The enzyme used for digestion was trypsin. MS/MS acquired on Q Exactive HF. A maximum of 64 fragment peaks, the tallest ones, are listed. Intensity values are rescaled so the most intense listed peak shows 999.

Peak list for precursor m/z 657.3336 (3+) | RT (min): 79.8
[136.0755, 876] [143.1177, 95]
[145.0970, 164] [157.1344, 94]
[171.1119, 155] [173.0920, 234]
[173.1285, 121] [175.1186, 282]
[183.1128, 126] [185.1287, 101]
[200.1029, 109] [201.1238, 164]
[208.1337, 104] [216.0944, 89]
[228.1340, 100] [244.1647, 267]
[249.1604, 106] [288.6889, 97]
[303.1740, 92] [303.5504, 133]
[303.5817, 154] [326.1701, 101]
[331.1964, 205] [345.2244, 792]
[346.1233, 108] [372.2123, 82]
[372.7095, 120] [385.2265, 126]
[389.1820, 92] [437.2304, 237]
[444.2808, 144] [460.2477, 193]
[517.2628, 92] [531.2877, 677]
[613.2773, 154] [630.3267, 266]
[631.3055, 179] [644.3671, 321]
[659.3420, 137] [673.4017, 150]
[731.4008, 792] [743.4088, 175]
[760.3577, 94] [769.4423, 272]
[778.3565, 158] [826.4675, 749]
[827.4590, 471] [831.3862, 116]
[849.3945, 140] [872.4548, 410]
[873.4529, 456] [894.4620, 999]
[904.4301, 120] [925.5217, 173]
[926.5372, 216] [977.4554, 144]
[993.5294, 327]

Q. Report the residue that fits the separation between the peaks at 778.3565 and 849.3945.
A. The residue mass of alanine (A) is 71.0371, which matches the gap of 71.0380.

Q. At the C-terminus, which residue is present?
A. Arginine, R.

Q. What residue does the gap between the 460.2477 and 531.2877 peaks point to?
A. The separation is 71.0400, consistent with alanine (A) at residue mass 71.0371.

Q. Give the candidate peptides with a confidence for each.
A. TALSEEFAQVYSLADGIR - 0.99

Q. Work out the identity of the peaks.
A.
894.4620,y(8)
136.0755,imm(Y)
345.2244,y(3)
731.4008,y(7)
531.2877,y(5)
993.5294,y(9)
644.3671,y(6)
175.1186,y(1)
173.0920,b(2)
460.2477,y(4)
201.1238,int. LS
145.0970,a(2)
778.3565,b(7)
171.1119,int. GI
613.2773,b(6)-H2O
977.4554,b(9)
849.3945,b(8)
183.1128,int. LS-H2O
173.1285,int. LS-CO
831.3862,b(8)-H2O
200.1029,int. AQ
346.1233,int. SEE
185.1287,int. AL
228.1340,int. QV
143.1177,int. GI-CO
760.3577,b(7)-H2O
157.1344,int. AL-CO

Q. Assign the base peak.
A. Peak m/z 894.4620 -> y(8): the last 8 residues (YSLADGIR), charge 1+.

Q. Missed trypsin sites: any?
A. Zero.

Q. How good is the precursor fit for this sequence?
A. Using the theoretical m/z of 657.3337, one obtains an error of -0.2 ppm.

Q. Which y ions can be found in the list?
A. y1, y3, y4, y5, y6, y7, y8 and y9.